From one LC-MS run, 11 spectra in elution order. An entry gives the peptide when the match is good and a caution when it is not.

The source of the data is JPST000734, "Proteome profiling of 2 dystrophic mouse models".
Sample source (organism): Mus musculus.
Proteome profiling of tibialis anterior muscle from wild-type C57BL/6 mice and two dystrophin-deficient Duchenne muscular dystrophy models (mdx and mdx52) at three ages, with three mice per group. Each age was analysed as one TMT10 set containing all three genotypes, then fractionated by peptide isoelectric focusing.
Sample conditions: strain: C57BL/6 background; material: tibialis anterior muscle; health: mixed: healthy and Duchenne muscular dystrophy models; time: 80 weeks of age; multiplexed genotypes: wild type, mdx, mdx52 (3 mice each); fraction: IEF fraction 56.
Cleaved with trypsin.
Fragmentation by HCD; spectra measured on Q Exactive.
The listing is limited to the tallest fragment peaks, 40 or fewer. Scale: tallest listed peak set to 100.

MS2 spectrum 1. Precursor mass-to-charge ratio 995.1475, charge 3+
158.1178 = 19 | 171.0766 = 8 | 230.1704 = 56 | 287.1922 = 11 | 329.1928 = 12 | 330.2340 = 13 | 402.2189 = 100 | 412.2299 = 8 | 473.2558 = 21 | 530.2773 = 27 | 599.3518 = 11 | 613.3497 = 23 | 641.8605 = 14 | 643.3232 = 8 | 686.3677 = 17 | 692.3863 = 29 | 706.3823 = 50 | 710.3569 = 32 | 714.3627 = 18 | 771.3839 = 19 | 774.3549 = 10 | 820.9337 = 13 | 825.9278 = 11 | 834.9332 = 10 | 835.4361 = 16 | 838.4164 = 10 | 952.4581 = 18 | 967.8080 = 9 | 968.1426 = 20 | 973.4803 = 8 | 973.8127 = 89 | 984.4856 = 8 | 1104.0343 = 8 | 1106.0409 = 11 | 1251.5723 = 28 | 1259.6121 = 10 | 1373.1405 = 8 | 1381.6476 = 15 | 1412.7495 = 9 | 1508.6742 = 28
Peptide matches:
* [TMT6plex]-GDAGP[Oxidation]AGPK[TMT6plex]GEP[Oxidation]GSP[Oxidation]GENGAP[Oxidation]GQM[Oxidation]GPR | 0.75
* something else | 0.25
Fragment matches: 171.08 is internal-GP[Oxidation], 230.17 is whole tag, 287.19 is b1, 329.19 is y3, 402.22 is b2, 412.23 is y4-CH4SO, 473.26 is b3, 530.28 is b4, 613.35 is b9^2, 641.86 is b10^2, 643.32 is b5, 686.37 is a6, 706.38 is b11^2, 710.36 is y7-CH4SO, 714.36 is b6, 771.38 is b7, 774.35 is y7, 825.93 is b14-H2O^2, 834.93 is b14^2, 835.44 is b14^2 M+1, 838.42 is y9-CH4SO, 952.46 is y10-CH4SO, 973.81 is p-CH4SO^3, 984.49 is b17^2, 1251.57 is y13-CH4SO, 1508.67 is y16-CH4SO

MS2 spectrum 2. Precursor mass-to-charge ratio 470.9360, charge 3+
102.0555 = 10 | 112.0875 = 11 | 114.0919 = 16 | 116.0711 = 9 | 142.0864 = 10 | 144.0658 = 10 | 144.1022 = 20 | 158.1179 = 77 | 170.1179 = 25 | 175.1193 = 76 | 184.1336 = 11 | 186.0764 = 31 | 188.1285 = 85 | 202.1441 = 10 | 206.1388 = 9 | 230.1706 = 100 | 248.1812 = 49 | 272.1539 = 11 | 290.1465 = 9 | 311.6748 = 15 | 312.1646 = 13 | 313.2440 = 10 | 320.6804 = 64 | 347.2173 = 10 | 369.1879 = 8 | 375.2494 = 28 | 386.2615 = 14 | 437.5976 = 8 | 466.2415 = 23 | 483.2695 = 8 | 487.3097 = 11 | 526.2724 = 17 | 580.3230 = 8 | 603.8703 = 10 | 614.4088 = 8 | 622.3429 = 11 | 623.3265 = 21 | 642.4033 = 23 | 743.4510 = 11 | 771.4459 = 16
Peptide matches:
* [TMT6plex]-ALK[Succinyl]EPPRDR | 0.90
Monoisotopic mass: 1409.7830 Da
Cleavages seen: 5 of 8
Fragment matches: 102.06 is immonium E, 112.09 is immonium R-NH3, 175.12 is y1, 230.17 is whole tag, 272.15 is y4^2, 290.15 is y2, 311.67 is y5-H2O^2, 312.16 is y5-NH3^2, 320.68 is y5^2, 369.19 is internal-PRD, 466.24 is internal-PPRD, 526.27 is y4-NH3, 614.41 is a3, 622.34 is y5-H2O, 623.33 is y5-NH3, 642.40 is b3, 743.45 is a4, 771.45 is b4

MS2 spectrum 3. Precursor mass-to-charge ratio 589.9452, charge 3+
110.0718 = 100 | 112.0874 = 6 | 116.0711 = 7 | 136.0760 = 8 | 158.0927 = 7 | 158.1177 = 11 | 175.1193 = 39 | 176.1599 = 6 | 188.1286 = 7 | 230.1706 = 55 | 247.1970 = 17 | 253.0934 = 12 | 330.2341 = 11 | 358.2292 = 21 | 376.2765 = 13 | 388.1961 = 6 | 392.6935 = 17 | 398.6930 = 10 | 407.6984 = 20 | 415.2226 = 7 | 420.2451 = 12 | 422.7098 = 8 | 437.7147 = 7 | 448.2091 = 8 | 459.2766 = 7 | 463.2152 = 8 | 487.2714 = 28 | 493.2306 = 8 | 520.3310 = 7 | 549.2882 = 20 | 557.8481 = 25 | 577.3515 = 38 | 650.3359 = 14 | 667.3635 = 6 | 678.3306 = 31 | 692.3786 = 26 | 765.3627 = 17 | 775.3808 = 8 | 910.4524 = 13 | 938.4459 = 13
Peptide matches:
* [TMT6plex]-QEYDEAGPSIVHR and a calcium ion in place of two protons (+37.947 Da), position not fixed by the fragments | 0.40
* something else | 0.60
Fragment matches: 110.07 is immonium H, 112.09 is immonium R-NH3, 136.08 is immonium Y, 158.09 is y1-NH3, 175.12 is y1, 230.17 is whole tag, 330.23 is a1, 358.23 is b1, 459.28 is a2, 487.27 is b2, 493.23 is y9-H2O^2, 650.34 is b3, 765.36 is b4

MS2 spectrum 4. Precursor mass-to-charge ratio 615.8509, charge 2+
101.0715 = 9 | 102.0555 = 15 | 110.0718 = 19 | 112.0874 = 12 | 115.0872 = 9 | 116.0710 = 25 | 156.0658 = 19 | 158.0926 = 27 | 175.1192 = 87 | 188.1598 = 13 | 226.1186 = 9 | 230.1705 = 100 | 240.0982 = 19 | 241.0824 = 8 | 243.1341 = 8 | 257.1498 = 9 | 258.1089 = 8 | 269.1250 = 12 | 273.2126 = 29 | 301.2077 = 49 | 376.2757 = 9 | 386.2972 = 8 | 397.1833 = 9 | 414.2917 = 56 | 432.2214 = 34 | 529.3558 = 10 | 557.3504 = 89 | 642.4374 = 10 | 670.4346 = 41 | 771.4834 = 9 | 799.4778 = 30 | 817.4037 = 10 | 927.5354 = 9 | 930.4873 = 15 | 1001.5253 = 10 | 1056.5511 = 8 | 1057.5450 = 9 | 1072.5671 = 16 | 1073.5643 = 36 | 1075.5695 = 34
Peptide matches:
* [TMT6plex]-ALE[Methyl]LEQER | 0.90
Monoisotopic mass: 1229.6819 Da
Cleavages seen: 7 of 7
Fragment matches: 101.07 is immonium Q, 102.06 is immonium E, 112.09 is immonium R-NH3, 158.09 is y1-NH3, 175.12 is y1, 230.17 is whole tag, 240.10 is internal-EQ-H2O, 243.13 is internal-LE, 257.15 is internal-LE[Methyl], 258.11 is internal-EQ, 273.21 is a1, 301.21 is b1, 386.30 is a2, 414.29 is b2, 432.22 is y3, 529.36 is a3, 557.35 is b3, 642.44 is a4, 670.43 is b4, 771.48 is a5, 799.48 is b5, 817.40 is y6, 927.54 is b6, 930.49 is y7

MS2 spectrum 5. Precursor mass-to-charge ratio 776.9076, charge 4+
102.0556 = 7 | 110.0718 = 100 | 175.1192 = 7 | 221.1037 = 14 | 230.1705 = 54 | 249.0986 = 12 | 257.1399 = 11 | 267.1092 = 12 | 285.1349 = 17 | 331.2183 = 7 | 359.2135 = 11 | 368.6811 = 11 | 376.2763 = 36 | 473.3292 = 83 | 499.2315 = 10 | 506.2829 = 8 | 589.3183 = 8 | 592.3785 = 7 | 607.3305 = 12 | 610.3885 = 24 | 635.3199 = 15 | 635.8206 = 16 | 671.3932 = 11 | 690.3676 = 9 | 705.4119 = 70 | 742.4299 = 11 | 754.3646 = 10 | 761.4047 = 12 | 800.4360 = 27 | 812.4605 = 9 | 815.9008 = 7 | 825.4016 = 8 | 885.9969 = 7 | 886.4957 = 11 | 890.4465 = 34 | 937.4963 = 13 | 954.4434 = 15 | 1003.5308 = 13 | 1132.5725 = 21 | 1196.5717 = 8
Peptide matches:
* [TMT6plex]-EFTM[Oxidation]AEIEHFVDPTEK[TMT6plex]DHPK[TMT6plex] isolated at M+1 | 0.99
Monoisotopic mass: 3102.5941 Da
Cleavages seen: 13 of 19
Fragment matches: 102.06 is immonium E, 110.07 is immonium H, 230.17 is whole tag, 249.10 is internal-EH-H2O, 257.14 is internal-HF-CO, 267.11 is internal-EH, 285.13 is internal-HF, 331.22 is a1, 359.21 is b1, 376.28 is y1, 473.33 is y2, 499.23 is internal-HFVD, 506.28 is b2, 589.32 is b3-H2O, 592.38 is y3-H2O, 607.33 is b3, 610.39 is y3, 690.37 is b4-CH4SO, 705.41 is y8^2, 754.36 is b4, 761.40 is b5-CH4SO, 800.44 is internal-PTEK[TMT6plex]D, 812.46 is y10^2, 825.40 is b5, 886.00 is y11^2, 886.50 is y11^2 M+1, 890.45 is b6-CH4SO, 937.50 is internal-PTEK[TMT6plex]DH, 954.44 is b6, 1003.53 is b7-CH4SO, 1132.57 is b8-CH4SO, 1196.57 is b8

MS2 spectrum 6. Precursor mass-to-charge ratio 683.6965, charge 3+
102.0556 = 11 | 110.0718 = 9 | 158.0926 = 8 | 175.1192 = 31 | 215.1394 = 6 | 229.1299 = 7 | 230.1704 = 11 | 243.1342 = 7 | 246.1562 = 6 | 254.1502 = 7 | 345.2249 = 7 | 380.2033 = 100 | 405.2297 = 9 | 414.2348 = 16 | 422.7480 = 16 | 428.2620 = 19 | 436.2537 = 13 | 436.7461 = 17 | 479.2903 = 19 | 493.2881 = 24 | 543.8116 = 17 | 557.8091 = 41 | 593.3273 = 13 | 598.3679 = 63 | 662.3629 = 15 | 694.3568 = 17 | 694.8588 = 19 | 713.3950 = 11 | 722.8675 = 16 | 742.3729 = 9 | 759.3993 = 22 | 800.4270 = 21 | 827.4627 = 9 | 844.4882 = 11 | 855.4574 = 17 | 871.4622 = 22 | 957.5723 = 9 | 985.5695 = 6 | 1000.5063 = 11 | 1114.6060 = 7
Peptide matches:
* [TMT6plex]-RFD[Dehydrated]EILEASDGIM[Oxidation]VAR | 0.75
* [TMT6plex]-RFDE[Dehydrated]ILEASDGIM[Oxidation]VAR | 0.10
* something else | 0.15
Positional isomers that this scan does not fully resolve.
Fragment matches, assuming the first: 102.06 is immonium E, 158.09 is y1-NH3, 175.12 is y1, 215.14 is internal-EI-CO, 229.13 is y2-NH3, 230.17 is whole tag, 243.13 is internal-EI, 246.16 is y2, 345.22 is y3, 380.20 is b4^2, 428.26 is y4-CH4SO, 436.75 is b5^2, 493.29 is b6^2, 557.81 is b7^2, 593.33 is b8^2, 598.37 is y6-CH4SO, 662.36 is y6, 694.36 is b10^2, 694.86 is b10^2 M+1, 713.40 is y7-CH4SO, 722.87 is b11^2, 742.37 is b4-NH3, 759.40 is b4, 800.43 is y8-CH4SO, 855.46 is b5-NH3, 871.46 is y9-CH4SO, 957.57 is a6, 985.57 is b6, 1000.51 is y10-CH4SO, 1114.61 is b7

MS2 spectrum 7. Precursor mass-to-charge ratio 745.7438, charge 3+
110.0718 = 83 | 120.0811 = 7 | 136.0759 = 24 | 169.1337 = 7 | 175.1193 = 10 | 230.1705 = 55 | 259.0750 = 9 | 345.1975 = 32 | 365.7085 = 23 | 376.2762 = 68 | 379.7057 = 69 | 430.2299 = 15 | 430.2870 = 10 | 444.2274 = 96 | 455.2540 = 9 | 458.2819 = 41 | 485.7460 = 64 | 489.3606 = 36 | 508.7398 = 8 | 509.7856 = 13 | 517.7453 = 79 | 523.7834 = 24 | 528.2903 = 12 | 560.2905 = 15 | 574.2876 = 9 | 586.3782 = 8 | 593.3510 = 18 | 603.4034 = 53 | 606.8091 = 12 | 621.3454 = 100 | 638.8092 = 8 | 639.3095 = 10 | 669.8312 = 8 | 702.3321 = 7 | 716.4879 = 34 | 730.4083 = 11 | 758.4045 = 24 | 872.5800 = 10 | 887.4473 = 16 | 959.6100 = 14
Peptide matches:
* [TMT6plex]-DLYHEM[Oxidation]IESGVINLK[TMT6plex] | 0.99
Monoisotopic mass: 2234.2023 Da
Cleavages seen: 13 of 14
Fragment matches: 110.07 is immonium H, 136.08 is immonium Y, 230.17 is whole tag, 345.20 is b1, 376.28 is y1, 379.71 is b4^2, 430.29 is a2, 444.23 is b5^2, 458.28 is b2, 489.36 is y2, 508.74 is b6-H2O^2, 517.75 is b6^2, 574.29 is b7^2, 586.38 is y3-NH3, 593.35 is a3, 603.40 is y3, 621.35 is b3, 638.81 is b8^2, 639.31 is b8^2 M+1, 716.49 is y4, 730.41 is y11-H2O^2, 758.40 is b4, 872.58 is y6, 887.45 is b5, 959.61 is y7

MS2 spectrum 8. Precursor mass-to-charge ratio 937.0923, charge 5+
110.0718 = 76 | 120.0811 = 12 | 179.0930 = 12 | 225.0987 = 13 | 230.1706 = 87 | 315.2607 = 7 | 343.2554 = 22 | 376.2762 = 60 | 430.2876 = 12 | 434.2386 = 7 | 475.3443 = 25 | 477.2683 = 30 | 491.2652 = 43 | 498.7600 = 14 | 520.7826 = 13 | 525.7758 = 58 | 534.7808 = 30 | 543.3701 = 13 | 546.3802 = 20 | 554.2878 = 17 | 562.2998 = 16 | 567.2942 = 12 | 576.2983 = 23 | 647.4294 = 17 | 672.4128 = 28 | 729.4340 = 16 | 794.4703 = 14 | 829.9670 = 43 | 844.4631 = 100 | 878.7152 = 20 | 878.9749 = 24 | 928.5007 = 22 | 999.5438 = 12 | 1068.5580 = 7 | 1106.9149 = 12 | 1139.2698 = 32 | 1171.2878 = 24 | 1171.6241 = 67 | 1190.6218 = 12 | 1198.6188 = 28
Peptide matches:
* [TMT6plex]-LSLEGDHSTPPSAYGSVK[TMT6plex]PYTN[Deamidated]FDAERDALNIETAVK[TMT6plex] | 0.30
* [TMT6plex]-LSLEGDHSTPPSAYGSVK[TMT6plex]PYTNFDAERDALNIETAVK[TMT6plex] isolated at M+1 | 0.15
* [TMT6plex]-LSLEGDHSTPPSAYGSVK[TMT6plex]PYTNFDAERDALN[Deamidated]IETAVK[TMT6plex] | 0.05
* something else | 0.50
Fragment matches, assuming the first: 110.07 is immonium H, 120.08 is immonium F, 225.10 is internal-HS, 230.17 is whole tag, 315.26 is a1, 343.26 is b1, 376.28 is y1, 430.29 is b2, 475.34 is y2, 491.27 is b7^2, 525.78 is b8-H2O^2, 534.78 is b8^2, 543.37 is b3, 546.38 is y3, 576.30 is b9-H2O^2, 647.43 is y4, 672.41 is b4, 729.43 is b5, 829.97 is y13^2, 844.46 is b6, 878.97 is y14-NH3^2, 1068.56 is b8, 1106.91 is y26^3, 1139.27 is y27^3, 1171.62 is y28^3

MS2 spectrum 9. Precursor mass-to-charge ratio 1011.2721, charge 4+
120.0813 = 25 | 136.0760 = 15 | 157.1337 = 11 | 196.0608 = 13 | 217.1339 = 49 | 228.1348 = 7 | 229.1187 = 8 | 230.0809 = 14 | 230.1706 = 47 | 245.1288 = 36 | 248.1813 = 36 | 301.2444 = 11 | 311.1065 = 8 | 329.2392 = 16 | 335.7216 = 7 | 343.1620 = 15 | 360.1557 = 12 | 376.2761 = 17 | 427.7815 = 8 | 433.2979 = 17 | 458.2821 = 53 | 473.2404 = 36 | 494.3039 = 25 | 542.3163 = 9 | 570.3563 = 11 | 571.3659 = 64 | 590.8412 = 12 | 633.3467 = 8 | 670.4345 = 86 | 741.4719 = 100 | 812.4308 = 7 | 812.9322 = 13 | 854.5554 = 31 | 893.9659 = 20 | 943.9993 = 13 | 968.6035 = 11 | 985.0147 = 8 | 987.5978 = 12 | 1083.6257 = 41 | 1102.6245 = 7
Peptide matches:
* [TMT6plex]-VEIVAINDPFIDLNYMVYMFQYDSTHGK[TMT6plex]FN | 0.90
Monoisotopic mass: 4041.0098 Da
Cleavages seen: 8 of 29
Fragment matches: 120.08 is immonium F, 136.08 is immonium Y, 217.13 is internal-PF-CO, 228.13 is internal-IN, 229.12 is internal-ID, 230.17 is whole tag, 245.13 is internal-PF, 301.24 is a1, 329.24 is b1, 343.16 is internal-IND, 360.16 is internal-DPF, 458.28 is b2, 473.24 is internal-DPFI, 571.37 is b3, 670.43 is b4, 741.47 is b5, 854.56 is b6, 968.60 is b7, 1083.63 is b8

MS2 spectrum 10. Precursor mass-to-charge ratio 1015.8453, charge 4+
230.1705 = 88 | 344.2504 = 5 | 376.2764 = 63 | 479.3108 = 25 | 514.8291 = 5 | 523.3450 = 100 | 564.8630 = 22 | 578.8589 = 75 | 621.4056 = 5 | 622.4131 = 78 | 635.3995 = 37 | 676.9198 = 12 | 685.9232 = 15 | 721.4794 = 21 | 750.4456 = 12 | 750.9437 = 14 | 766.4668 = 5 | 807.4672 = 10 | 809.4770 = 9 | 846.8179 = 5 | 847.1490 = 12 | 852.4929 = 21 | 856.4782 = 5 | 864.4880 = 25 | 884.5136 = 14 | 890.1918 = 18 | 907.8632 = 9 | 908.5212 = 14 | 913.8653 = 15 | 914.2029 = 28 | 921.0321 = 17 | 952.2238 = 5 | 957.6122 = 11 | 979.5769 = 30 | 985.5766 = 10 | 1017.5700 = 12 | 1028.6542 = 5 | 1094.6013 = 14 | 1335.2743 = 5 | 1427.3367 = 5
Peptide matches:
* [TMT6plex]-QK[TMT6plex]LEAQLTENNIVK[TMT6plex]EELALLDGSNVVFK[TMT6plex] isolated at M+1 | 0.98
Monoisotopic mass: 4058.3439 Da
Cleavages seen: 20 of 27
Fragment matches: 230.17 is whole tag, 376.28 is y1, 479.31 is b4^2, 514.83 is b5^2, 523.35 is y2, 578.86 is b6^2, 622.41 is y3, 635.40 is b7^2, 676.92 is b8-H2O^2, 685.92 is b8^2, 721.48 is y4, 750.45 is b9^2, 750.94 is b9^2 M+1, 766.47 is b14^3, 807.47 is b10^2, 809.48 is b15^3, 852.49 is b16^3, 864.49 is b11^2, 890.19 is b17^3, 913.87 is b18^3, 914.20 is b18^3 M+1, 921.03 is b12^2, 957.61 is b4, 979.58 is y7, 1028.65 is b5, 1094.60 is y8

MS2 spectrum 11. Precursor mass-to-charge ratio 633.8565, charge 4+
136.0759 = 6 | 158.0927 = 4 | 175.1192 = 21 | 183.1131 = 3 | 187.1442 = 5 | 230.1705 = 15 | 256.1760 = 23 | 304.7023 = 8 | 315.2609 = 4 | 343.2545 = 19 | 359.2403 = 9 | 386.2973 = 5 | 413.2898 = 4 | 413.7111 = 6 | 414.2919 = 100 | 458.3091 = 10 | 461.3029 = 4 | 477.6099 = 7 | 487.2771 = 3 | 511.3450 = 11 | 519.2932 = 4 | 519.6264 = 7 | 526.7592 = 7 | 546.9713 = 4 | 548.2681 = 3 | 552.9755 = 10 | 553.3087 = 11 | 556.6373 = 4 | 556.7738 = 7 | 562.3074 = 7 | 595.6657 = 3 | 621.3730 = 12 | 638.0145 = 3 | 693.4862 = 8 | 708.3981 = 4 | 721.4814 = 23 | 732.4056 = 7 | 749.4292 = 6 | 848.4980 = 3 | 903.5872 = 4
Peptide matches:
* [TMT6plex]-LAPPLVTLLSGEPEVQYVALR plus a calcium ion in place of two protons (+37.947 Da), site not determined | 0.90
Fragment matches: 136.08 is immonium Y, 158.09 is y1-NH3, 175.12 is y1, 230.17 is whole tag, 315.26 is a1, 343.25 is b1, 359.24 is y3, 386.30 is a2, 414.29 is b2, 458.31 is y4, 511.35 is b3, 556.77 is y9^2, 621.37 is y5, 693.49 is a5, 721.48 is b5, 732.41 is y6-NH3, 749.43 is y6, 848.50 is y7, 903.59 is b7-H2O